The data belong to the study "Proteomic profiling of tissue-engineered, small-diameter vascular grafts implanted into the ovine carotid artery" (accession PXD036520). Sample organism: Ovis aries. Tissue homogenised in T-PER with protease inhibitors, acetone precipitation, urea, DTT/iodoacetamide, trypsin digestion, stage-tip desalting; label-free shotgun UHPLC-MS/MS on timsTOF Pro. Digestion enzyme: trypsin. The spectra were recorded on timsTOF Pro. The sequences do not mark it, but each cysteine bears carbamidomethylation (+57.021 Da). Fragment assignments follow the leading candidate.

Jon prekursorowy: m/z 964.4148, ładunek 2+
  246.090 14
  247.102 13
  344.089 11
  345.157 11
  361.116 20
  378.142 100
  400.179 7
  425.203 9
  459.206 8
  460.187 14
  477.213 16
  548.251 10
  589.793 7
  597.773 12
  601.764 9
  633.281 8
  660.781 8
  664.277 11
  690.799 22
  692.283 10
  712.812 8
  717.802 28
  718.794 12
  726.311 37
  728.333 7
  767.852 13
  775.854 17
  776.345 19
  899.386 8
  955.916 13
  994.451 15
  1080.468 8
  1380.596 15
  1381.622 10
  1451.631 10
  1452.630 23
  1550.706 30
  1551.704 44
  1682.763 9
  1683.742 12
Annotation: 247.10 (y(2)+ +NN) | 378.14 (y(3)+ +M) | 477.21 (y(4)+ +V) | 548.25 (y(5)+ +A) | 1080.47 (b(9)+) | 597.77 (b(10)++ +N) | 633.28 (b(11)++ +A) | 1380.60 (b(12)+ +D) | 690.80 (b(12)++) | 1451.63 (b(13)+ +A) | 726.31 (b(13)++) | 1550.71 (b(14)+ +V) | 775.85 (b(14)++) | 361.12 (y(3)-NH3+) | 459.21 (y(4)-H2O+) | 460.19 (y(4)-NH3+) | 717.80 (b(13)-NH3++) | 955.92 (parent-NH3++) | 246.09 (internal MN) | 345.16 (internal VMN) | 1551.70 (b(14)+ 13C)
Putative IDs: {"FFEHFGDLSNADAVMNN": "high"}
Modifications: none
Elemental formula: C85H118N22O28S
Calculated mass: 1926.8207 Da
Error: -2.9 ppm
Share of listed intensity explained: 68%
Neutral mass: 1926.815 Da
Residues the ladder does not order: F1-S9